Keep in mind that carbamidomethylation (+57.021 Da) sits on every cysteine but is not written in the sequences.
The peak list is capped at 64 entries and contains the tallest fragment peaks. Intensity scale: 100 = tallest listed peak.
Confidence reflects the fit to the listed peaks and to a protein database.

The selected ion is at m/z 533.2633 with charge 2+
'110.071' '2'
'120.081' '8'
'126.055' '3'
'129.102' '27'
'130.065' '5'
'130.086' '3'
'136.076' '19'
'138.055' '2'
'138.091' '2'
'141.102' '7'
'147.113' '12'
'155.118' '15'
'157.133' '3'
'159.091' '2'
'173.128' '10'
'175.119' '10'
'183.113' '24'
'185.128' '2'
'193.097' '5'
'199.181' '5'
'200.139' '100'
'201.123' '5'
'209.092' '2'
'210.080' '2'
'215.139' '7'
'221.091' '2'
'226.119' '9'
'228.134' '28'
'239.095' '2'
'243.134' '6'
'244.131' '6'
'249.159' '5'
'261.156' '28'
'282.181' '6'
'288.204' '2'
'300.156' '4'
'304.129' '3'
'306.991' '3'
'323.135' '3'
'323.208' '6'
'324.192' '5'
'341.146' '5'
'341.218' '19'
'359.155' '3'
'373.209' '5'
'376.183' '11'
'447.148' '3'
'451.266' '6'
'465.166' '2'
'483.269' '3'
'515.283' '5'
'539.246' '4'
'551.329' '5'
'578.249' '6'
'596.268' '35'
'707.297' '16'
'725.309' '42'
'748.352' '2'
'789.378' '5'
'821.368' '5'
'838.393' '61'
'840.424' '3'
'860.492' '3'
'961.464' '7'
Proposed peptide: NLLEGYDNK
Conf.: 99%
Lower-ranked matches: none found
PTMs: none | Elemental formula: C46H72N12O17 | Cleavages seen: 7 of 8 | Neutral mass: 1064.512 Da
Peak identities:
'110.071' '2' = unassigned
'120.081' '8' = unassigned
'126.055' '3' = unassigned
'129.102' '27' = y1-18
'130.065' '5' = unassigned
'130.086' '3' = y1-17
'136.076' '19' = Y immonium
'138.055' '2' = unassigned
'138.091' '2' = unassigned
'141.102' '7' = unassigned
'147.113' '12' = y1
'155.118' '15' = unassigned
'157.133' '3' = unassigned
'159.091' '2' = unassigned
'173.128' '10' = unassigned
'175.119' '10' = unassigned
'183.113' '24' = unassigned
'185.128' '2' = unassigned
'193.097' '5' = internal GY-28
'199.181' '5' = unassigned
'200.139' '100' = a2
'201.123' '5' = unassigned
'209.092' '2' = unassigned
'210.080' '2' = unassigned
'215.139' '7' = internal LE-28
'221.091' '2' = internal GY
'226.119' '9' = unassigned
'228.134' '28' = b2
'239.095' '2' = unassigned
'243.134' '6' = internal LE
'244.131' '6' = y2-17
'249.159' '5' = unassigned
'261.156' '28' = y2
'282.181' '6' = unassigned
'288.204' '2' = unassigned
'300.156' '4' = internal LEG
'304.129' '3' = unassigned
'306.991' '3' = unassigned
'323.135' '3' = unassigned
'323.208' '6' = b3-18
'324.192' '5' = b3-17
'341.146' '5' = unassigned
'341.218' '19' = b3
'359.155' '3' = y3-17
'373.209' '5' = unassigned
'376.183' '11' = y3
'447.148' '3' = unassigned
'451.266' '6' = unassigned
'465.166' '2' = unassigned
'483.269' '3' = unassigned
'515.283' '5' = unassigned
'539.246' '4' = y4
'551.329' '5' = unassigned
'578.249' '6' = unassigned
'596.268' '35' = y5
'707.297' '16' = y6-18
'725.309' '42' = y6
'748.352' '2' = unassigned
'789.378' '5' = unassigned
'821.368' '5' = y7-17
'838.393' '61' = y7
'840.424' '3' = unassigned
'860.492' '3' = unassigned
'961.464' '7' = unassigned

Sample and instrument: Biological source: Homo sapiens. Fragmentation was done with HCD.